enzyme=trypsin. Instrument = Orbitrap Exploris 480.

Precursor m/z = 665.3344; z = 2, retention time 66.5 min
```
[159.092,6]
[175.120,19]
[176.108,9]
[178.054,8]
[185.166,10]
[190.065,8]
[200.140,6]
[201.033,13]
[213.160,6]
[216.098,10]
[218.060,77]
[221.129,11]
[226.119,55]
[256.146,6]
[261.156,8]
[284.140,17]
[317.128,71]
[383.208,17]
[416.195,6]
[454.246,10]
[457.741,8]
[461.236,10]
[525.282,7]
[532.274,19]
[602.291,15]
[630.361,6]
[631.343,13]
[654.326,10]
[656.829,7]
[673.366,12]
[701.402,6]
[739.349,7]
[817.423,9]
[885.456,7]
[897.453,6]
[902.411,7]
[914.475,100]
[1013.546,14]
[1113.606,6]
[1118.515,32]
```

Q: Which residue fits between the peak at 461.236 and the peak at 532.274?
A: Observed 71.038, residue mass 71.037, matched to alanine (A).

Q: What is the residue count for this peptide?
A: Residues: 12.

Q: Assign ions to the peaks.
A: 261.156 is y2, 461.236 is y4, 532.274 is y5, 631.343 is y6, 817.423 is y7, 914.475 is y8, 457.741 is y8 2+, 1013.546 is y9, 218.060 is b2, 317.128 is b3, 416.195 is b4, 897.453 is y8-NH3, 190.065 is a2, 656.829 is parent-NH3 2+, 256.146 is PW-CO internal, 284.140 is PW internal, 383.208 is VPW internal, 454.246 is PWVA internal, 525.282 is PWVAA internal, 654.326 is PWVAAE internal, 159.092 is imm(W)

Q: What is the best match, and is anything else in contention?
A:
1. GC(cam)VVPWVAAENK [confident]

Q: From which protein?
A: Cytochrome b6-f complex iron-sulfur subunit, chloroplastic (petC, P49728), residues 138 to 149.

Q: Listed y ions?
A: y2, y4, y5, y6, y7, y8 and y9.

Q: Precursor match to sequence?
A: The calculated m/z is 665.3346, so the error is -0.3 ppm.

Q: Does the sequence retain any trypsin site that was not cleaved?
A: None.